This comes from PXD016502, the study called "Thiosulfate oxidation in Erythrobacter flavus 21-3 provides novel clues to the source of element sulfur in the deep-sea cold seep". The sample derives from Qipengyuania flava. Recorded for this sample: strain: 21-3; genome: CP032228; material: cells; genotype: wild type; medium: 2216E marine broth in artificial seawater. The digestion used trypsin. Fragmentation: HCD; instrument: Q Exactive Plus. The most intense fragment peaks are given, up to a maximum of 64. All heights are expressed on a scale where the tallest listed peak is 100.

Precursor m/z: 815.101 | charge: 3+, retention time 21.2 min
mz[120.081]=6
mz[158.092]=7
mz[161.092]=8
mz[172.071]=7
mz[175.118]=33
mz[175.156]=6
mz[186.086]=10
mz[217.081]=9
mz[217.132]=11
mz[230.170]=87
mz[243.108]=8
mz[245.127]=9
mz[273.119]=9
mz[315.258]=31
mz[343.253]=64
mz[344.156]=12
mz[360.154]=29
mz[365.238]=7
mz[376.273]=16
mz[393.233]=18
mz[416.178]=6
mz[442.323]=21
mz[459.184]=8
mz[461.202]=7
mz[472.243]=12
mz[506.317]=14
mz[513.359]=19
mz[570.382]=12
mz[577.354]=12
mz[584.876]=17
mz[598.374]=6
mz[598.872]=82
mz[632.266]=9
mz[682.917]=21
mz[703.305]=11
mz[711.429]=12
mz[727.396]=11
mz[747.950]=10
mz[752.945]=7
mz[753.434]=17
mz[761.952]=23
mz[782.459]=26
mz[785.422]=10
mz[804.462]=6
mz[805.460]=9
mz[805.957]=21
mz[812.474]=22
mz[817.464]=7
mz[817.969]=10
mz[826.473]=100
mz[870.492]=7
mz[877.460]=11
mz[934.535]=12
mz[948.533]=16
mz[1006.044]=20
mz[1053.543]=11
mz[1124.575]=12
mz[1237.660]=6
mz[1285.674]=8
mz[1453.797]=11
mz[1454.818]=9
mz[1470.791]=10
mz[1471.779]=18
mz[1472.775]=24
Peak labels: 161.092 -> y2 +AA | 343.253 -> b1 +(+229.16)-I | 442.323 -> b2 +V | 513.359 -> b3 +A | 570.382 -> b4 +G | 782.459 -> b6 +PD | 598.872 -> b8++ +GK(+229.16) | 682.917 -> b10++ +PA | 711.429 -> b11++ +G | 761.952 -> b12++ +T | 826.473 -> b13++ +E | 948.533 -> b15++ +PF | 1006.044 -> b16++ +D | 416.178 -> y5-NH3 | 752.945 -> b12-H2O++ | 753.434 -> b12-NH3++ | 817.464 -> b13-H2O++ | 315.258 -> a1 | 158.092 -> NA-CO internal | 172.071 -> GN internal | 186.086 -> NA internal | 217.081 -> DT internal | 217.132 -> PF-CO internal | 243.108 -> GNA internal | 245.127 -> PF internal | 273.119 -> TGN internal | 344.156 -> TGNA internal | 360.154 -> PFD internal | 461.202 -> PFDT internal | 632.266 -> PFDTGN internal | 120.081 -> immonium F | 230.170 -> whole tag | 817.969 -> b13-H2O++ isotope
What it could be:
1. (+229.16)-IVAGPDGK(+229.16)PAGTEPFDTGNAA	firm
Calculated monoisotopic mass: 2442.2796 Da
Intensity explained: 65%
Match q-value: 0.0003
Neutral mass: 2442.281 Da